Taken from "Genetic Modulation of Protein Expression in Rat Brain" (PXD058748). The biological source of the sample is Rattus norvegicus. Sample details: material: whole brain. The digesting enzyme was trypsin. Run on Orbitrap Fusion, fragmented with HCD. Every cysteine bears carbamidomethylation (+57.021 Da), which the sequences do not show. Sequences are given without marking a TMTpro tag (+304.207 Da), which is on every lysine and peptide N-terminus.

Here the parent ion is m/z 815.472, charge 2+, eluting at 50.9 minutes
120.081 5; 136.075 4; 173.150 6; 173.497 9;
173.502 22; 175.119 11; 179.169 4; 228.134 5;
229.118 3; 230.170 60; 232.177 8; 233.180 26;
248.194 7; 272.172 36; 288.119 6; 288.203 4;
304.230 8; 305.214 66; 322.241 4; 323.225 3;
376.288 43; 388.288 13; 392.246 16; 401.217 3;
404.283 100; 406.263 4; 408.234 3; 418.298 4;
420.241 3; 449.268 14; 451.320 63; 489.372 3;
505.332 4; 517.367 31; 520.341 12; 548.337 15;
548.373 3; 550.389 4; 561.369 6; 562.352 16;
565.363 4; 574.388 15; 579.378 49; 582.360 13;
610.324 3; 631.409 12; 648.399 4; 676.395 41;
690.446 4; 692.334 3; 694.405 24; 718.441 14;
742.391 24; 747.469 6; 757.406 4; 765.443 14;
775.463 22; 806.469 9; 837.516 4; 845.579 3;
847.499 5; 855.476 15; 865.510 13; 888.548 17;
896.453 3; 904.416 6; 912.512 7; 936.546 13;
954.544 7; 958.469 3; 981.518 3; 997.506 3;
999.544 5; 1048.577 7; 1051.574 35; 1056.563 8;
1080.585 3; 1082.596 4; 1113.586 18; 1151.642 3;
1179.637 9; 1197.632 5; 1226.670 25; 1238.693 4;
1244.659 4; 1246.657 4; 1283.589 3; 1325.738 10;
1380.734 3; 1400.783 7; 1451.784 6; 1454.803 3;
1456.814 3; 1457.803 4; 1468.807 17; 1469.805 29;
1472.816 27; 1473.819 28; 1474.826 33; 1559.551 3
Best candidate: VLGGSFADQK
Posterior probability: 99%
Runners-up: none found
PTMs: only the fixed ones | Elemental formula: C61[13C]14H122N14[15N]4O21 | Monoisotopic mass: 1628.9383 Da | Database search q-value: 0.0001 | Precursor neutral mass: 1628.929 Da
Identified fragments:
- 120.081: F immonium
- 228.134: internal LGG
- 305.214: tag ion
- 376.288: a1
- 404.283: b1
- 451.320: y1
- 489.372: a2
- 517.367: b2
- 561.369: y2-H2O
- 562.352: y2-NH3
- 574.388: b3
- 579.378: y2
- 631.409: b4
- 676.395: y3-H2O
- 690.446: a5
- 694.405: y3
- 718.441: b5
- 765.443: y4
- 806.469: precursor-H2O++
- 837.516: a6
- 847.499: b6-H2O
- 865.510: b6
- 912.512: y5
- 936.546: b7
- 999.544: y6
- 1051.574: b8
- 1056.563: y7
- 1113.586: y8
- 1151.642: a9
- 1179.637: b9
- 1226.670: y9